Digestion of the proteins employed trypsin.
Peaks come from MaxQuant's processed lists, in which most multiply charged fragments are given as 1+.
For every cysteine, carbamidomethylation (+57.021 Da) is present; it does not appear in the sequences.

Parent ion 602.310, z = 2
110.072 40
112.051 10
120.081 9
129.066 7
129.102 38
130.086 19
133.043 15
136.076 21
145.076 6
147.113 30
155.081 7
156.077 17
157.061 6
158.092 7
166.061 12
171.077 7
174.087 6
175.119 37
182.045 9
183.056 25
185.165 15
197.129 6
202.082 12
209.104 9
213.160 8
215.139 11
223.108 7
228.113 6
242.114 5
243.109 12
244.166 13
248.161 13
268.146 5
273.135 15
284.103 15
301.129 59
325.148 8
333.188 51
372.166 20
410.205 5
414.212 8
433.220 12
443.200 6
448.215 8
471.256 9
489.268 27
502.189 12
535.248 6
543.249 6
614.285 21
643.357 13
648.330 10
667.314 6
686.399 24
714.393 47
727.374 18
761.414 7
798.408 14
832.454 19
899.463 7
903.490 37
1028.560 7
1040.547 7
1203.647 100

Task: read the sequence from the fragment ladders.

The precursor sits at m/z 602.310 with charge 2+, so the neutral mass is 1202.605 Da.

y ladder, read from the C-terminal end, beginning with water plus a proton (19.018):
y1 175.119: +156.101 = R
y3 333.188: +158.069 = a gap, perhaps A + S, or G + T
y4 448.215: +115.027 = perhaps D
y5 535.248: +87.033 = S
y6 648.330: +113.082 = L/I
y7 761.414: +113.084 = L/I
y8 832.454: +71.040 = A
y9 903.490: +71.036 = A
y10 1040.547: +137.057 = H
MH+ minus the last y ion: 163.07 = Y

b ladder, read from the N-terminal end, beginning with a proton (1.007):
b2 301.129: +300.122 = a gap, perhaps H + Y, or N + W
b3 372.166: +71.037 = A
b4 443.200: +71.034 = A

From these steps alone: YHAALLS[gap 115.027][gap 158.069]R. Leu and Ile weigh the same, so both are written L.

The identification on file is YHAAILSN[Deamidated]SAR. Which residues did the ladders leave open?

115.027 = N[Deamidated] (calculated 115.027)
158.069 = SA (calculated 158.069)
The whole peptide comes to 1202.604 Da, against 1202.605 measured.

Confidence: 0.99
Marked peaks: 175.119: y1, 333.188: y3, 448.215: y4, 535.248: y5, 648.330: y6, 761.414: y7, 832.454: y8, 903.490: y9, 1040.547: y10, 301.129: b2, 372.166: b3, 443.200: b4, 158.092: y1-17, 273.135: a2, 110.072: immonium H, 136.076: immonium Y